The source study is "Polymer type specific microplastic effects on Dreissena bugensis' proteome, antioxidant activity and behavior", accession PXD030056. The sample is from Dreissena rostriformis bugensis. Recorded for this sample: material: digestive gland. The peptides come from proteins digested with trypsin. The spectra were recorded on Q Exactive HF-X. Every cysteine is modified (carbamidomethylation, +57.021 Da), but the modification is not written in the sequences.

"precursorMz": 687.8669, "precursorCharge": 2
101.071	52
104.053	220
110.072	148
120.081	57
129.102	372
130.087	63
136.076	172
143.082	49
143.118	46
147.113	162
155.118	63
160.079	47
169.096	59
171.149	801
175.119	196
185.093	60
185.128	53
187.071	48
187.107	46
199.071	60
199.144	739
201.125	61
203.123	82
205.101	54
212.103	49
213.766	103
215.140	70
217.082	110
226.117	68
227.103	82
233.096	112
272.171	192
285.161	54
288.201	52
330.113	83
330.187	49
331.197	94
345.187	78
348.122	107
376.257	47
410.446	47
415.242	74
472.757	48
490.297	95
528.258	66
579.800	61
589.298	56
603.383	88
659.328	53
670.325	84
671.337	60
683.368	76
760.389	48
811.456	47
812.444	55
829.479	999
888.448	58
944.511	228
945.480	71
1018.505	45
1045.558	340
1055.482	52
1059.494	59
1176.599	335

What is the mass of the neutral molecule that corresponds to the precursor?
Mass (neutral) 1373.719 Da, computed as (m/z − 1.00728) × 2.

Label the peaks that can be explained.
- 147.113: y1 +K
- 376.257: y3 +TK
- 490.297: y4 +N
- 603.383: y5 +I
- 829.479: y7 +PE
- 415.242: y7++
- 944.511: y8 +D
- 472.757: y8++
- 1045.558: y9 +T
- 1176.599: y10 +M
- 199.144: b2 +VV
- 330.187: b3 +M
- 129.102: y1-H2O
- 130.087: y1-NH3
- 812.444: y7-NH3
- 579.800: y10-H2O++
- 528.258: b5-H2O
- 171.149: a2
- 199.071: int(TD-H2O)
- 205.101: int(MT-CO)
- 217.082: int(TD)
- 227.103: int(PE)
- 233.096: int(MT)
- 330.113: int(MTD-H2O)
- 348.122: int(MTD)
- 104.053: immonium M

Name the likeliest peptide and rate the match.
VVMTDPEINTKK [99%]